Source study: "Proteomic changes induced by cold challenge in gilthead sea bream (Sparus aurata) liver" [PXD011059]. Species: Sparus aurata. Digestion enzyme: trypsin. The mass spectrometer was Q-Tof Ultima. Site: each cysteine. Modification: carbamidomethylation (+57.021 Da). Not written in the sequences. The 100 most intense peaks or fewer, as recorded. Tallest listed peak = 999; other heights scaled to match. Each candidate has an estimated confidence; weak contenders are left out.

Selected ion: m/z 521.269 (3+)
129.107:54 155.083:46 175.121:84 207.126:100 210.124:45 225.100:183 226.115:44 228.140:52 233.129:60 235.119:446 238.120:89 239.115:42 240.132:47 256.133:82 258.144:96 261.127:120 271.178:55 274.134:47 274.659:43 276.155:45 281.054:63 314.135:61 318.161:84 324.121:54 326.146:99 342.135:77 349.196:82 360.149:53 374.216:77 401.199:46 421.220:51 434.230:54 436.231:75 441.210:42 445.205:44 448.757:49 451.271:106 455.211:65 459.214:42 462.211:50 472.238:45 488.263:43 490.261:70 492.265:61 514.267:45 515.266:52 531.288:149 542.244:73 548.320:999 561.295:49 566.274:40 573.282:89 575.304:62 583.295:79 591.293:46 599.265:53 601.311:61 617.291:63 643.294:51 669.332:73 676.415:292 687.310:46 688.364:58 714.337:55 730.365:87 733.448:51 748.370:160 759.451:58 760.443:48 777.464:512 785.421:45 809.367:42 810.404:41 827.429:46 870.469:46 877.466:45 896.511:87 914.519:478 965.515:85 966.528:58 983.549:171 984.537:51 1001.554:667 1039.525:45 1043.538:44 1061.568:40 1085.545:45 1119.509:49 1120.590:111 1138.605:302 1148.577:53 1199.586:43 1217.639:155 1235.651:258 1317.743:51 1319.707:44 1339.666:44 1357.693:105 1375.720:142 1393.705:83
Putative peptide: APGTPHSHTKPYIR
Confidence: confident, 99%
Also possible: nothing close
Modified residues: none
Elemental formula: C70H108N22O19
Calculated mass: 1560.8161 Da
Intensity explained: 66%
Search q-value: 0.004
From protein: Ribosomal protein L18 (RPL18, A0A671XAA5)
Residues: 194-207
Observed mass: 1560.785 Da
Order not shown by the fragments: A1-P2, Y12-I13
Annotation:
- internal PG, 155.08
- y1, 175.12
- internal PH-CO, 207.13
- internal HS, 225.10
- b3, 226.12
- internal PY-CO, 233.13
- internal PH, 235.12
- internal PGT-H2O, 238.12
- internal HT, 239.12
- internal PGT, 256.13
- internal PY, 261.13
- y2-NH3, 271.18
- y4++, 274.66
- internal SHT, 326.15
- y3-NH3, 434.23
- y7-H2O++, 448.76
- y3, 451.27
- internal PHSH, 459.21
- internal TKPY, 490.26
- y8-H2O++, 492.27
- precursor-H2O+++, 515.27
- y4-NH3, 531.29
- y4, 548.32
- b6, 561.30
- y5, 676.42
- y12-H2O++, 688.36
- y6-H2O, 759.45
- y6-NH3, 760.44
- y6, 777.46
- y7-H2O, 896.51
- y7, 914.52
- y8-H2O, 983.55
- y8-NH3, 984.54
- y8, 1001.55
- y9-H2O, 1120.59
- y9, 1138.61
- y10-H2O, 1217.64
- y10, 1235.65
- y11-NH3, 1319.71
- y12-H2O, 1375.72
- y12, 1393.71